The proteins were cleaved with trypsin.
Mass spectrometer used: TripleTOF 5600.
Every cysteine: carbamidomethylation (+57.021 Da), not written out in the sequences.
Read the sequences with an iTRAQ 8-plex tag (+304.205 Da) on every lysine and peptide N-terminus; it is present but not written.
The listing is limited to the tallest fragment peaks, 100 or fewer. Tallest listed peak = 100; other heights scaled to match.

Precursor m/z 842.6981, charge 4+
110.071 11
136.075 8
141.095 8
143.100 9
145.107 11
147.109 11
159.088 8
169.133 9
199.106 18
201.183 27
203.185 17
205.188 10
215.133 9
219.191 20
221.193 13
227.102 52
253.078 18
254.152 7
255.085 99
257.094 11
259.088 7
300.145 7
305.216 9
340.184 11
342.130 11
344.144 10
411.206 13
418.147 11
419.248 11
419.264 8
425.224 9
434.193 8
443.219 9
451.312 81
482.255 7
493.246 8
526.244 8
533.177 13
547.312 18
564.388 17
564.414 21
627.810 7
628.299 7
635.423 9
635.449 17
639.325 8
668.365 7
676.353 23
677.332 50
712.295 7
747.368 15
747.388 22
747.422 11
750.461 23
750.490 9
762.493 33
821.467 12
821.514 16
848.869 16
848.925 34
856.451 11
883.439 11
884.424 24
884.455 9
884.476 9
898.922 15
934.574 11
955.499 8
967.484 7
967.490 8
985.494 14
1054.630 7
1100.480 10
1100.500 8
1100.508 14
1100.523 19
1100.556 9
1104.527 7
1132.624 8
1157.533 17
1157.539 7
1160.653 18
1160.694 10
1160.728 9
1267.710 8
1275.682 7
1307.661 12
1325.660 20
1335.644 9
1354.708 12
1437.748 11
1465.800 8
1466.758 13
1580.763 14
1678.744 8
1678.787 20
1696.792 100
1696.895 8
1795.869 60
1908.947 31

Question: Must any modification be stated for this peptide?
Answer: Yes. Present: deamidation on N7.

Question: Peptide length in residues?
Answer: The peptide is 26 residues long.

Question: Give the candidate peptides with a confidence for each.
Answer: NQEAHTN[+0.9840]GPVLDDVLLADPEIADAIK
Probability correct: 99%

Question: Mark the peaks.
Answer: b13 at 1696.79, y1 at 451.31, b14 at 1795.87, b10^2 at 677.33, b15 at 1908.95, y4 at 750.46, b3 at 676.35, b4 at 747.39, b13-H2O at 1678.79, b7 at 1100.52, b2 at 547.31, y2 at 564.39, y3 at 635.45, y5 at 821.51, b6 at 985.49, b11 at 1466.76, imm. H at 110.07, b1 at 419.25, a5 at 856.45, internal-PEI at 340.18, y6 at 934.57, internal-LDD at 344.14, y8 at 1160.69, b5 at 884.46, b10-H2O at 1335.64, b6^2 at 493.25, internal-PEIAD at 526.24, b6-H2O at 967.49, b9^2 at 627.81, y9 at 1275.68, b8 at 1157.54

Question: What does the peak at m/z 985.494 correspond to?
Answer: m/z 985.494 is due to b6, that is, the first 6 residues (NQEAHT), charge 1+.

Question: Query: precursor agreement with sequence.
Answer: By calculation the m/z is 842.7015, which means an error of -4.0 ppm.

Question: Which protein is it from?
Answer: glutamate synthase (ferredoxin) (Ahy_B06g080360, A0A444YHX7), residues 1374 to 1399 (other genes whose proteins hold it: 1).